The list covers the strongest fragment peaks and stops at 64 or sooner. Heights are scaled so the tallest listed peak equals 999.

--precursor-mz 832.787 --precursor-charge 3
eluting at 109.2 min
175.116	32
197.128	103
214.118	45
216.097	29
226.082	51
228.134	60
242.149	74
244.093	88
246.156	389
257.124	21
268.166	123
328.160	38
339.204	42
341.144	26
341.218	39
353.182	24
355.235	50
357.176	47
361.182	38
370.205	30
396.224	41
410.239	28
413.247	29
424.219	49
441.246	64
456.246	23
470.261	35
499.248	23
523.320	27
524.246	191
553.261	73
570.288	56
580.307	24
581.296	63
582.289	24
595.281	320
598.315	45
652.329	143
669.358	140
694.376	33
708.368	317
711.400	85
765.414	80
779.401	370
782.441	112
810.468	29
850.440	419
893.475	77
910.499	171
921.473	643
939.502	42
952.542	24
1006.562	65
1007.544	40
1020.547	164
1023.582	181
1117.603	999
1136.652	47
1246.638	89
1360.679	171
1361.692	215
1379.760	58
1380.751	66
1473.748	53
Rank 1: AAANLEVLQLINEPVAAALAYDAR
Probability correct: 0.99
Modifications: none
Elemental formula: C111H182N30O35
Calculated mass: 2495.3384 Da
Share of listed intensity explained: 92%
Backbone bonds with an ion: 21 of 23
Protein's organism: Sordaria macrospora
Termini: one end was not made by the enzyme
Residues the ladder does not order: none
Fragment annotation: 175.116 -> y(1); 197.128 -> int. PV; 214.118 -> b(3); 216.097 -> int. NE-28; 226.082 -> int. NE-18; 228.134 -> int. NL; 242.149 -> int. LQ; 244.093 -> int. NE; 246.156 -> y(2); 257.124 -> int. AAN; 268.166 -> int. PVA; 328.160 -> b(4); 339.204 -> int. PVAA; 341.144 -> int. NEP; 341.218 -> int. VLQ; 355.235 -> int. LQL; 357.176 -> int. NLE; 361.182 -> y(3); 370.205 -> int. AANL; 410.239 -> int. PVAAA; 413.247 -> a(5); 424.219 -> b(5)-17; 441.246 -> b(5); 456.246 -> int. NLEV; 470.261 -> int. EVLQ; 523.320 -> int. PVAAAL; 524.246 -> y(4); 553.261 -> b(6)-17; 570.288 -> b(6); 595.281 -> y(5); 652.329 -> b(7)-17; 669.358 -> b(7); 708.368 -> y(6); 765.414 -> b(8)-17; 779.401 -> y(7); 782.441 -> b(8); 850.440 -> y(8); 893.475 -> b(9)-17; 910.499 -> b(9); 921.473 -> y(9); 1006.562 -> b(10)-17; 1020.547 -> y(10); 1023.582 -> b(10); 1117.603 -> y(11); 1136.652 -> b(11); 1246.638 -> y(12); 1360.679 -> y(13); 1361.692 -> y(13) M+1; 1379.760 -> b(13); 1473.748 -> y(14)

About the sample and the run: Sample species: Sordaria macrospora. Experimental condition: strain: R19027 (wild type); genotype: wild type; genome: PRJNA391581; material: mycelium; time: 7 days; medium: BMM liquid medium; method: trypsin digestion, pH 8. The peptides result from digestion with trypsin.